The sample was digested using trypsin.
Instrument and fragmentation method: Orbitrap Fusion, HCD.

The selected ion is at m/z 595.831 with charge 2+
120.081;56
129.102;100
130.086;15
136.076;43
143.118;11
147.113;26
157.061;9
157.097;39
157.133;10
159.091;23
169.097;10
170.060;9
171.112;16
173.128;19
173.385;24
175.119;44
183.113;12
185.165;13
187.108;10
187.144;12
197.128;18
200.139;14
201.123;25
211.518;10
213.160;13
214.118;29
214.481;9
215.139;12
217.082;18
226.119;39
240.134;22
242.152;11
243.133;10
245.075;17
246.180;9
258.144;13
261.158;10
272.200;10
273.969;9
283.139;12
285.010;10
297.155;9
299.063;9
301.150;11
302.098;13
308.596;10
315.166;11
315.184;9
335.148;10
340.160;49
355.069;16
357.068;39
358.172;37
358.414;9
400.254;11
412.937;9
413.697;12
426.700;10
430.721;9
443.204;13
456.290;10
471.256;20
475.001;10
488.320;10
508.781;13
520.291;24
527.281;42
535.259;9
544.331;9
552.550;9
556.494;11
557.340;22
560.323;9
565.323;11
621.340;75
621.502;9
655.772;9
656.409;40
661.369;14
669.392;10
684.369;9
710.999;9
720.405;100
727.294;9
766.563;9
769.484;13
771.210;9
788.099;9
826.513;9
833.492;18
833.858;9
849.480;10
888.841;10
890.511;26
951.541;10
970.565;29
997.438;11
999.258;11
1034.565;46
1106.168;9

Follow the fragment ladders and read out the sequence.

The precursor at m/z 595.831, charge 2+, has a neutral mass of 1189.647 Da.

y ions, from the C-terminus, starting at water plus a proton (19.018):
y1 175.119: +156.101 = R
y ion 520.291: +345.172 = a gap that this step does not resolve
y ion 621.340: +101.049 = T
y ion 720.405: +99.065 = V
y ion 833.492: +113.087 = L/I
y ion 890.511: +57.019 = G
y ion 1034.565: +144.054 = a gap consistent with G + S
The last y ion falls 156.09 short of MH+, which corresponds to a gap consistent with R, or G + V

Reading from the N-terminal end, the b series starts at a proton (1.007):
b ion 157.097: +156.090 = a gap consistent with R, or G + V
b ion 214.118: +57.021 = G
b ion 301.150: +87.032 = S
b ion 358.172: +57.022 = G
b ion 471.256: +113.084 = L/I

That gives (156.090 Da)GSGLVT(345.172 Da)R; these steps do not settle the rest. Leu and Ile weigh the same, so both are written L.

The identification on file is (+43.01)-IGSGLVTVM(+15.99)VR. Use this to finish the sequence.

The gap of 156.090 is (+43.01)-I, calculated 156.090.
The gap of 345.172 is VM(+15.99)V, calculated 345.172.
Total: 1189.649 Da calculated, 1189.647 Da from the precursor.

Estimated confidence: high
Peaks accounted for: 129.102 is a1, 157.097 is b1, 175.119 is y1, 214.118 is b2, 240.134 is SGL-H2O internal, 258.144 is SGL internal, 283.139 is b3-H2O, 301.150 is b3, 315.166 is GSGL internal, 340.160 is b4-H2O, 358.172 is b4, 456.290 is y4-CH4SO, 471.256 is b5, 508.781 is y10-H2O++, 520.291 is y4, 557.340 is y5-CH4SO, 621.340 is y5, 656.409 is y6-CH4SO, 720.405 is y6, 826.513 is y8-CH4SO, 833.492 is y7, 890.511 is y8, 970.565 is y10-CH4SO, 1034.565 is y10